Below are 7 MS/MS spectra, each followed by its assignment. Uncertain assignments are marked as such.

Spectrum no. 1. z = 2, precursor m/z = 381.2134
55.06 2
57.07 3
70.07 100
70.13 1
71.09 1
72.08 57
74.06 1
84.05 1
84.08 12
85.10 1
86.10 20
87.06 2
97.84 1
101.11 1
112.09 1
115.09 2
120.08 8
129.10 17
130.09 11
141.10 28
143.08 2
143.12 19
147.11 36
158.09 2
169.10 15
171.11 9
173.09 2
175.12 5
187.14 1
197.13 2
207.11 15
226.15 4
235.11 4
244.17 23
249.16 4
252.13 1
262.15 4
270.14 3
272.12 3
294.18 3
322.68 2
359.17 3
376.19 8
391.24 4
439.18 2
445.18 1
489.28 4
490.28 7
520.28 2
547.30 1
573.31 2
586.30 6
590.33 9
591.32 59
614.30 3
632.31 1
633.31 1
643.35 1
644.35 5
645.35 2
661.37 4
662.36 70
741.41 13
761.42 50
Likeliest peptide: VAAEFPK, probable, 95%
Theoretical neutral mass: 760.4119 Da
Share of listed intensity explained: 63%
Bonds covered: 6 of 6
Peaks accounted for:
mz,ion
70.07,Imm-P
662.36,y6
72.08,Imm-V
761.42,prec
147.11,y1
244.17,y2
143.12,a2
129.10,y1-H2O
84.08,Imm-K-NH3
130.09,y1-NH3
171.11,b2
120.08,Imm-F
391.24,y3
226.15,y2-H2O
272.12,int(AAE)
520.28,y4
115.09,int(AA-CO)
573.31,y5-H2O
143.08,int(AA)
101.11,Imm-K
252.13,y4-NH3 2+
84.05,Imm-E-H2O

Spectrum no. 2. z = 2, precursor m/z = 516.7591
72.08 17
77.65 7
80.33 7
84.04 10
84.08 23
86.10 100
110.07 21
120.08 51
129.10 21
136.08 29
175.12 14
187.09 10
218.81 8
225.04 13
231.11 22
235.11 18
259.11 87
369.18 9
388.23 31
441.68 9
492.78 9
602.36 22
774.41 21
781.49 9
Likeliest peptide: unidentified

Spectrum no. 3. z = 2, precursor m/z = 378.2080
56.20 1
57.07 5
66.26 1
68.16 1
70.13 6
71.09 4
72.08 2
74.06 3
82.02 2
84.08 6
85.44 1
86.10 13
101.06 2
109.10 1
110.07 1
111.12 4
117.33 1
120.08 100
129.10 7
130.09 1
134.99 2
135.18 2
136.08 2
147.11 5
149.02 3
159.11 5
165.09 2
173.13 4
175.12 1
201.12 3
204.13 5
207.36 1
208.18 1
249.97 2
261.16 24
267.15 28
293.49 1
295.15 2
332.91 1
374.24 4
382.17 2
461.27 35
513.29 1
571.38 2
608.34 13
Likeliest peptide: FFSIGGK, probable, 95%
Theoretical neutral mass: 754.4014 Da
Share of listed intensity explained: 80%
Bonds covered: 6 of 6
Peaks accounted for:
mz,ion
120.08,Imm-F
461.27,y5
267.15,a2
261.16,y3
608.34,y6
86.10,Imm-L/I
129.10,y1-H2O
84.08,Imm-K-NH3
147.11,y1
204.13,y2
173.13,int(SI-CO)
374.24,y4
201.12,int(SI)
295.15,b2
382.17,b3
130.09,y1-NH3

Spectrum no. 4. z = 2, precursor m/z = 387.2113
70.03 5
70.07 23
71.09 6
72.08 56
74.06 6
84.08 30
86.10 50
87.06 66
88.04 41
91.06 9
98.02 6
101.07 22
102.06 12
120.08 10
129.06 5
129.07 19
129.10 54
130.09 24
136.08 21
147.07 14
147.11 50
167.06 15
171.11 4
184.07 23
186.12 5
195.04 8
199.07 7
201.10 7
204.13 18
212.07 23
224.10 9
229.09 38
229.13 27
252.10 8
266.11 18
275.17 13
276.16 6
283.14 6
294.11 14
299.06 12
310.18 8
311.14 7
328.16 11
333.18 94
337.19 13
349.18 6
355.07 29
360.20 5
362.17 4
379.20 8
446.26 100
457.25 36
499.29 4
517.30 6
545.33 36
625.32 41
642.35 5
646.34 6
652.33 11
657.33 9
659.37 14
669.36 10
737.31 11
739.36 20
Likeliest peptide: NNVLGEK, secure, 98%
Theoretical neutral mass: 772.4079 Da
Share of listed intensity explained: 53%
Bonds covered: 6 of 6
Peaks accounted for:
mz,ion
446.26,y4
333.18,y3
87.06,a1
72.08,Imm-V
129.10,y1-H2O
147.11,y1
86.10,Imm-L/I
229.09,b2
545.33,y5
84.08,Imm-K-NH3
130.09,y1-NH3
212.07,b2-NH3
659.37,y6
102.06,Imm-E
328.16,b3
201.10,a2
311.14,b3-NH3
276.16,y2
642.35,y6-NH3
171.11,int(LG)

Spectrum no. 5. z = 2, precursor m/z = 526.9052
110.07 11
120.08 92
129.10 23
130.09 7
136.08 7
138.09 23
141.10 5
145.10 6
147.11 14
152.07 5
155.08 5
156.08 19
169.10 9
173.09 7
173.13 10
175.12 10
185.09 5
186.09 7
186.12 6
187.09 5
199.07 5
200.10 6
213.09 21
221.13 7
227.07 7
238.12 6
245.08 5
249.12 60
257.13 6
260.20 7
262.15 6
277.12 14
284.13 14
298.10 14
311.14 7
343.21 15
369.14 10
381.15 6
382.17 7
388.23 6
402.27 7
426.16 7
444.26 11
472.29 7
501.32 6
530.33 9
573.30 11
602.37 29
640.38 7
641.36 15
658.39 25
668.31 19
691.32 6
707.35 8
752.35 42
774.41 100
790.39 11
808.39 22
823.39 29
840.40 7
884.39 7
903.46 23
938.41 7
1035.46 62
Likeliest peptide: none found

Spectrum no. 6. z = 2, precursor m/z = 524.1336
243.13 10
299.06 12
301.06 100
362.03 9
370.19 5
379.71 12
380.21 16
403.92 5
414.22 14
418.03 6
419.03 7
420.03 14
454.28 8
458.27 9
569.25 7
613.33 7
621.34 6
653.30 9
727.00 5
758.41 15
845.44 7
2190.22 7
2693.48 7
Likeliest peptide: no peptide assigned

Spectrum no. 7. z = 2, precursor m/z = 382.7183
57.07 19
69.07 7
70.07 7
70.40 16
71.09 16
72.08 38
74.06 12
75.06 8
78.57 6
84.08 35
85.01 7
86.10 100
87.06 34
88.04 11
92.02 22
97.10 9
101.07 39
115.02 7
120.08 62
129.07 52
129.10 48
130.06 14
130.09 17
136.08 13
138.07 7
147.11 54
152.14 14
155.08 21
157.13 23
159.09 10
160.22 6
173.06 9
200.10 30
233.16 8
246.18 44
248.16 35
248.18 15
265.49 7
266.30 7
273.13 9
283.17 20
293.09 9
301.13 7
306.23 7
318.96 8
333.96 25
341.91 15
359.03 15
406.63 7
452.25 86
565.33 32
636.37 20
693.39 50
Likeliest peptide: AGAIGFTK, probable, 95%
Theoretical neutral mass: 763.4228 Da
Share of listed intensity explained: 58%
Bonds covered: 6 of 7
Peaks accounted for:
mz,ion
86.10,Imm-L/I
452.25,y4
120.08,Imm-F
147.11,y1
129.07,b2
693.39,y7
129.10,y1-H2O
101.07,a2
248.16,y2
84.08,Imm-K-NH3
565.33,y5
200.10,b3
283.17,y5 2+
636.37,y6
130.09,y1-NH3
74.06,Imm-T

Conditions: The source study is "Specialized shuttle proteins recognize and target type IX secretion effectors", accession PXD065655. The sample was taken from Flavobacterium johnsoniae. The proteins were cleaved with trypsin. The instrument used was Q Exactive Plus. Multiply charged fragments may be listed at their singly charged m/z, since the data were charge-deconvoluted.